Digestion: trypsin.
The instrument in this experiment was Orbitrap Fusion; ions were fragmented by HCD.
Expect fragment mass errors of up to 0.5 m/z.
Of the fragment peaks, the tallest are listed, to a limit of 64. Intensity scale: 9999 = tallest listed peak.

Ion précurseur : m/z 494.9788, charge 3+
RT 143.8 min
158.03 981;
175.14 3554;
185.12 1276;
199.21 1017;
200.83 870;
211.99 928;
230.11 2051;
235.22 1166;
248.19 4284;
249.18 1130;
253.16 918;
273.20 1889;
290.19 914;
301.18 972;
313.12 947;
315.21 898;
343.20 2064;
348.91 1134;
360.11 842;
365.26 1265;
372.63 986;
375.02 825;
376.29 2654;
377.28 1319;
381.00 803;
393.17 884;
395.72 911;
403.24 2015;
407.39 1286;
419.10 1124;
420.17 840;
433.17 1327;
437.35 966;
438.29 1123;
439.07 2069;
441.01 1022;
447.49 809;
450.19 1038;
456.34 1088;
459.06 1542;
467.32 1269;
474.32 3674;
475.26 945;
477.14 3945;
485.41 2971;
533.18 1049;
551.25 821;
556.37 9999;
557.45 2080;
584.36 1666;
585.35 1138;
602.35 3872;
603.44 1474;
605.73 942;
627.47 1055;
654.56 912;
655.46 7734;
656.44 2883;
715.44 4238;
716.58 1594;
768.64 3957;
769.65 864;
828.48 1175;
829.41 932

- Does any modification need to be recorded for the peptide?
  Yes, it is modified: a TMT 6/10/11-plex tag on the N-terminus.

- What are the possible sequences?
  [TMT6plex]-ALAAVLLQALDR (0.99)

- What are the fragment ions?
  175.14 y1+ | 290.19 y2+ | 301.18 b1+ | 403.24 y3+ | 467.32 b3-H2O+ | 474.32 y4+ | 475.26 y4+ 13C | 485.41 b3+ | 556.37 b4+ | 557.45 b4+ 13C | 584.36 y5-H2O+ | 602.35 y5+ | 603.44 y5+ 13C | 627.47 a5+ | 655.46 b5+ | 656.44 b5+ 13C | 715.44 y6+ | 716.58 y6+ 13C | 768.64 b6+ | 769.65 b6+ 13C | 828.48 y7+

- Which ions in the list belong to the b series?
  b1, b3, b4, b5 and b6.

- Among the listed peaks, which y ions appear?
  y1, y2, y3, y4, y5, y6 and y7.

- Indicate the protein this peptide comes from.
  Neurosecretory protein VGF (VGF, O15240), residues 81 to 92.